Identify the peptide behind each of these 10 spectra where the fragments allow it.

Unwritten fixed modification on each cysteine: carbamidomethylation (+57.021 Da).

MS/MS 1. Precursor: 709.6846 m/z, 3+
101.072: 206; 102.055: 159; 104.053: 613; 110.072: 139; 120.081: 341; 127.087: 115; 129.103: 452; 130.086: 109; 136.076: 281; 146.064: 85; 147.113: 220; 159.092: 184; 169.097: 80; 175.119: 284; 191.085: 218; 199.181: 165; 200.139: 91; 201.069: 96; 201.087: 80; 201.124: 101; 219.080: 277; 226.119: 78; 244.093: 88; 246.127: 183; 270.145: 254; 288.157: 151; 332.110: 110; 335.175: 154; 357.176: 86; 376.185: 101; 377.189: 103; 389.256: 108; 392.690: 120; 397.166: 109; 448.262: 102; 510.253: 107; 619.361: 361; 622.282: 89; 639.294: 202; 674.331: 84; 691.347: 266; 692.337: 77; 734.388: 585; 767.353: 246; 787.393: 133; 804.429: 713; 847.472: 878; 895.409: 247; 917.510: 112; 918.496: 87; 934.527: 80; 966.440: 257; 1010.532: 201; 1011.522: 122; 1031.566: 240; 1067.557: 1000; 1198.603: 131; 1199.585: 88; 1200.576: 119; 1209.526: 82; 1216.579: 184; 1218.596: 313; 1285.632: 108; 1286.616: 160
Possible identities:
- MQHLEQQAENILNELGMK picked at isotope +1 - 0.99
Calculated monoisotopic mass: 2125.0296 Da
Share of listed intensity explained: 37%
What each peak is: Imm-Q (101.072), Imm-E (102.055), Imm-M (104.053), Imm-H (110.072), y1-H2O (129.103), y1-NH3 (130.086), y1 (147.113), y3 (335.175), ENI internal (357.176), b3 (397.166), y4 (448.262), b4 (510.253), b5 (639.294), y6 (691.347), b6 (767.353), y7-NH3 (787.393), y7 (804.429), b7 (895.409), y8 (917.510), b8 (966.440), y9 (1031.566), b10 (1209.526)

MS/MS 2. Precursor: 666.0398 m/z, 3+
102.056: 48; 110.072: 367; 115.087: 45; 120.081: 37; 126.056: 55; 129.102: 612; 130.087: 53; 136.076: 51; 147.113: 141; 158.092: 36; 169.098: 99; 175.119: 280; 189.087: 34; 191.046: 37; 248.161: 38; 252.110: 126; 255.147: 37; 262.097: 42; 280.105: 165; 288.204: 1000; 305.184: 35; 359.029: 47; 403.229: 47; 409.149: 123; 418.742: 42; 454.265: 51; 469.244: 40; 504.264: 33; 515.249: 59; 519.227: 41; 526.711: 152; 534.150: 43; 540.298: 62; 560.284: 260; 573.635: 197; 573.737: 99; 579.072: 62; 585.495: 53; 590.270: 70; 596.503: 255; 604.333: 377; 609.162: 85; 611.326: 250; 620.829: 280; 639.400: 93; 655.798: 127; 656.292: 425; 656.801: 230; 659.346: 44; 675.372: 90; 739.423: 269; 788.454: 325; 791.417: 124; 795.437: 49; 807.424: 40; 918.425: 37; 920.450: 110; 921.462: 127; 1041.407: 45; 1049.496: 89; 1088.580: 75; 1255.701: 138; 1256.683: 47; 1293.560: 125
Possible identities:
- RSPAGAAKPASNVLAPTTGTK picked at isotope +1 - 0.99
Calculated monoisotopic mass: 1994.0909 Da
Share of listed intensity explained: 29%
What each peak is: y1-H2O (129.102), y1-NH3 (130.087), y1 (147.113), y2 (248.161), y3 (305.184), b9 2+ (418.742), b10 2+ (454.265), b5 (469.244), b6 (540.298), y6 (604.333), b7 (611.326), y7 (675.372), b8 (739.423), y8 (788.454), b17 2+ (795.437), y11 (1088.580), y13 (1256.683)

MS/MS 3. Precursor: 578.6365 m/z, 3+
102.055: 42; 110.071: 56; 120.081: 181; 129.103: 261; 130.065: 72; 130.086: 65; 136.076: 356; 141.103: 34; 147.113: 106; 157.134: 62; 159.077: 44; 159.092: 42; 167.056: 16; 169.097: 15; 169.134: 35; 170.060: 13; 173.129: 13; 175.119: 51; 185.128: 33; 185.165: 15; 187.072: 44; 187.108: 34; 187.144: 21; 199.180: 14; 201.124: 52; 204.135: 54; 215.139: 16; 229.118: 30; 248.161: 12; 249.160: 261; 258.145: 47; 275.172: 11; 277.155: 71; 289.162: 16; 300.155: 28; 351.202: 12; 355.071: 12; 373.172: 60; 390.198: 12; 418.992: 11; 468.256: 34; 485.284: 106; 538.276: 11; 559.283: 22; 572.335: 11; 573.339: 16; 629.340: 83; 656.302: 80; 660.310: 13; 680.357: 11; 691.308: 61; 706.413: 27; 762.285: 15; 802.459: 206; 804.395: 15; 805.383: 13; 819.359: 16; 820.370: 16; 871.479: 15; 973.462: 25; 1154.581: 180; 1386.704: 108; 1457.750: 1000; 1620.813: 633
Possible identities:
- IYAESPRN[Deamidated]GFLPVGGR - 0.95
Calculated monoisotopic mass: 1732.8897 Da
Precursor mass error: -1.2 ppm
Share of listed intensity explained: 62%
What each peak is: Imm-E (102.055), Imm-F (120.081), Imm-Y (136.076), y1 (175.119), a2 (249.160), b2 (277.155), y3 (289.162), y5-NH3 (468.256), y5 (485.284), y12 2+ (629.340), y8 (802.459), y13 (1386.704), y14 (1457.750), y15 (1620.813)

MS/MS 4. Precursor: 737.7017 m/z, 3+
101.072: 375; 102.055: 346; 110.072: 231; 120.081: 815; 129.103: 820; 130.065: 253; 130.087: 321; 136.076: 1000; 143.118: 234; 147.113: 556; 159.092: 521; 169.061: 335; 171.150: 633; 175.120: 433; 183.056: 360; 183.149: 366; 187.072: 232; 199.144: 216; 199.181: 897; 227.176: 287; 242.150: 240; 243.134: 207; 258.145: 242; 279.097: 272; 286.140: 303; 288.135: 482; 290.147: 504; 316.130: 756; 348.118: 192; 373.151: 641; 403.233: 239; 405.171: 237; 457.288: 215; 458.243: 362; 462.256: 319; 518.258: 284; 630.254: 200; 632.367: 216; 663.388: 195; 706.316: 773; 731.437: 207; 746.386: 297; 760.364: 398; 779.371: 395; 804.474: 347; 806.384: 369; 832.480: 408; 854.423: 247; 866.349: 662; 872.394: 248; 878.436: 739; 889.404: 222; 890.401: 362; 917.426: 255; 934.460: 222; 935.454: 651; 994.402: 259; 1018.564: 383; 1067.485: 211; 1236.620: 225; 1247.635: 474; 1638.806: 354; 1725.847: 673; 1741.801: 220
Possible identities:
- GTPESVHAVNGLPTEAAEKM[Oxidation]R picked at isotope +1 - 0.35
- LGEHNIDVLEGNEQFINAAK - 0.35
More than one peptide fits the precursor and some of the fragments.
What each peak is (first sequence): Imm-E (102.055), Imm-H (110.072), y1 (175.120), y4 2+ (290.147), b8 (779.371), b9 (878.436)

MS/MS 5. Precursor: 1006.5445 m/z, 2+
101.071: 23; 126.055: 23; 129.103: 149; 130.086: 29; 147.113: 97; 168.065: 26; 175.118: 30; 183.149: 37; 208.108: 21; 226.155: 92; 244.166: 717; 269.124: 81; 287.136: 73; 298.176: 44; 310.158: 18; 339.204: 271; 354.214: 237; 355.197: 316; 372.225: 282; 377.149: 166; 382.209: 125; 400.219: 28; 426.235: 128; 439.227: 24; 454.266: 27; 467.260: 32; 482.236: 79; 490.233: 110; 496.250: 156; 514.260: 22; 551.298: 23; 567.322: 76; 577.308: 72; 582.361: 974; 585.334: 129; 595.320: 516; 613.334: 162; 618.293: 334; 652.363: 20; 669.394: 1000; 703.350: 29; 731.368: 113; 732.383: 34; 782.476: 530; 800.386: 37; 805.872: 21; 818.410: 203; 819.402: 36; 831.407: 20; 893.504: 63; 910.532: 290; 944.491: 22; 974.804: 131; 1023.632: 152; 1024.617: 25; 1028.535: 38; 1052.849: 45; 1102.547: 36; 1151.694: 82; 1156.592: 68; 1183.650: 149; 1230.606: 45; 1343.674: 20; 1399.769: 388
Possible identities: not identified

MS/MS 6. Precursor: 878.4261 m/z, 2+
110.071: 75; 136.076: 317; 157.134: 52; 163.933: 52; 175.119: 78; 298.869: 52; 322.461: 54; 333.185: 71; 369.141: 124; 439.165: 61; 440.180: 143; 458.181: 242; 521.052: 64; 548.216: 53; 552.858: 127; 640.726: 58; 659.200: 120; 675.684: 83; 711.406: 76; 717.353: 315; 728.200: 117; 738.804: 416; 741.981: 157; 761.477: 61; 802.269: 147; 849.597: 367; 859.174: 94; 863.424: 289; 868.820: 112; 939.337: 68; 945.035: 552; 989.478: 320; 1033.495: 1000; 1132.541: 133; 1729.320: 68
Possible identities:
- AIYM[Oxidation]QVGGTTPTGEASR picked at isotope +1 - 0.80
What each peak is: Imm-Y (136.076), a2 (157.134), y1 (175.119), y3 (333.185), YM[Oxidation]Q internal (439.165), y7 (717.353), y11 (1033.495), y12 (1132.541)

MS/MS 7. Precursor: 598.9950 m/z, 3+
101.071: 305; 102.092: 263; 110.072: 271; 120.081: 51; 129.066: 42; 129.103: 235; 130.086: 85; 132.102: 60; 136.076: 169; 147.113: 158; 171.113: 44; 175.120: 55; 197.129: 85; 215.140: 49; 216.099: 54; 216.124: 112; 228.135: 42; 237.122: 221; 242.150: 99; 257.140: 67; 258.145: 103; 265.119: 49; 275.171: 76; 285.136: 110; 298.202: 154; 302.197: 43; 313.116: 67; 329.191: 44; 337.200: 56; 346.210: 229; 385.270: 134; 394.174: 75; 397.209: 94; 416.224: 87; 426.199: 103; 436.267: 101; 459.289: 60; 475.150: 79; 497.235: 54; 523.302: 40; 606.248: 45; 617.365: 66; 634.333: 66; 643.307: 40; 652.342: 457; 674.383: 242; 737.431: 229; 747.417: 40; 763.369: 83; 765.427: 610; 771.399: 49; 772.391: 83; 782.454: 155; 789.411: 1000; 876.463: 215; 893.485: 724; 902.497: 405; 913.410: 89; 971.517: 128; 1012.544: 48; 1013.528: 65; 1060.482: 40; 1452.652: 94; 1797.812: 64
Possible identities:
- KAHVSEIQIN[Deamidated]GGTIAQK - 0.90
Calculated monoisotopic mass: 1793.9636 Da
Precursor mass error: -0.2 ppm
Share of listed intensity explained: 68%
What each peak is: Imm-Q (101.071), Imm-H (110.072), y1-H2O (129.103), y1-NH3 (130.086), y1 (147.113), TI-H2O internal (197.129), TI internal (215.140), GGT internal (216.099), IQ internal (242.150), y2-NH3 (258.145), y2 (275.171), b3 (337.200), y3 (346.210), b4 (436.267), y4 (459.289), b5 (523.302), y6 (617.365), b6-H2O (634.333), b6 (652.342), y7 (674.383), a7 (737.431), b7-H2O (747.417), b7 (765.427), y8-H2O (771.399), y8-NH3 (772.391), y8 (789.411), b8-NH3 (876.463), b8 (893.485), y9 (902.497), y10-H2O (1012.544), y10-NH3 (1013.528)

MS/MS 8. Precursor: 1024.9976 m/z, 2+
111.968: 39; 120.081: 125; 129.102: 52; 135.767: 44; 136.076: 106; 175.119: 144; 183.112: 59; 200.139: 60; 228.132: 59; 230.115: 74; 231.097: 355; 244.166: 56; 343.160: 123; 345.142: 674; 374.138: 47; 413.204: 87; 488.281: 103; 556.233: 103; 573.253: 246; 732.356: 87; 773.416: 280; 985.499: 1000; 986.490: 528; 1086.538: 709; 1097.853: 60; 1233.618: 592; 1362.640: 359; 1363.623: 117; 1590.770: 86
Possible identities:
- TENIDLEFTPDAVDELAR picked at isotope +1 - 0.99
Calculated monoisotopic mass: 2046.9746 Da
Share of listed intensity explained: 79%
What each peak is: Imm-F (120.081), y1 (175.119), NI-CO internal (200.139), NI internal (228.132), b2 (231.097), NID internal (343.160), b3 (345.142), y4 (488.281), b5-NH3 (556.233), b5 (573.253), y7 (773.416), y9 (985.499), y10 (1086.538), y11 (1233.618), y12 (1362.640), y14 (1590.770)

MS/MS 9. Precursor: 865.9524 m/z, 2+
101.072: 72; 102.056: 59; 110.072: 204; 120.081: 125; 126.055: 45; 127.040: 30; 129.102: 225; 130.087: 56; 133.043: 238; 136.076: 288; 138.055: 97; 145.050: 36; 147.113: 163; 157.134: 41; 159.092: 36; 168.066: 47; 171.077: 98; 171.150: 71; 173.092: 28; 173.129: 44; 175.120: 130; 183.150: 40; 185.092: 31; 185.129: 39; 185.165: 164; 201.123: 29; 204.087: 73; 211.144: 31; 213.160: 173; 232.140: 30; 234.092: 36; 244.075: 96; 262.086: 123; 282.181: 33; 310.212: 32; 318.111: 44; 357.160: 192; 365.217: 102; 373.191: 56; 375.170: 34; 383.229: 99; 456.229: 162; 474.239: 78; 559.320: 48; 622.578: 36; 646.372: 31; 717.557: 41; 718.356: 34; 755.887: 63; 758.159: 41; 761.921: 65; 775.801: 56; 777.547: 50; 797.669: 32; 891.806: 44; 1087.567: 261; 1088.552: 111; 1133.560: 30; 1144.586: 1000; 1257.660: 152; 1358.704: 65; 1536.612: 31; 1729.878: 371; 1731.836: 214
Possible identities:
- IVCTIGPS[Formyl]TQSVEALK - 0.20
- IVCTIGPST[Formyl]QSVEALK - 0.15
The fragments leave the site open.
What each peak is (first sequence): Imm-Q (101.072), Imm-E (102.056), y1-H2O (129.102), y1-NH3 (130.087), Imm-C(cam) (133.043), y1 (147.113), a2 (185.165), b2 (213.160), CTI-H2O internal (357.160), b3 (373.191), CTI internal (375.170), b4-H2O (456.229), b4 (474.239), y6 (646.372), y10 (1087.567), y11 (1144.586), y12 (1257.660), y13 (1358.704)

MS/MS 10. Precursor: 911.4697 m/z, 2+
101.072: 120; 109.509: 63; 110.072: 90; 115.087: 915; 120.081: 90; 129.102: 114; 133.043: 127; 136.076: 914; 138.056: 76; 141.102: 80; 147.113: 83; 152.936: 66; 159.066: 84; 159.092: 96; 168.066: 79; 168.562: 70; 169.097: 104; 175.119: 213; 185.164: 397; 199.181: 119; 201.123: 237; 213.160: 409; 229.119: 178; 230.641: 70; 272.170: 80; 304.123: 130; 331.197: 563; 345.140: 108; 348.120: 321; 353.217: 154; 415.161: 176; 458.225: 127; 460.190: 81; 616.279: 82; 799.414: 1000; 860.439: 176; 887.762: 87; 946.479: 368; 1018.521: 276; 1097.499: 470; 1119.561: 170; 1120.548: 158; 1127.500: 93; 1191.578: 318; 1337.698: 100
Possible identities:
- VLTTTNSSAFPANWPSK picked at isotope +1 - 0.75
What each peak is: Imm-F (120.081), y1-H2O (129.102), y1 (147.113), Imm-W (159.092), a2 (185.164), b2 (213.160), y3 (331.197), y7 (799.414), y8 (946.479), b11 (1119.561), y11 (1191.578)

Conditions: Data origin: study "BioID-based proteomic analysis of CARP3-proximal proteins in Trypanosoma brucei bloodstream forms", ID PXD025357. Organism(s): Trypanosoma brucei. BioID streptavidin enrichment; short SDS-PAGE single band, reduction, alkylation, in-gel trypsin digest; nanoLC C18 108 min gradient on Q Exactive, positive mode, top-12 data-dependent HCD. The digest was prepared with trypsin. Data acquired on Q Exactive. Charge deconvolution was applied to those fragments whose charge was readable.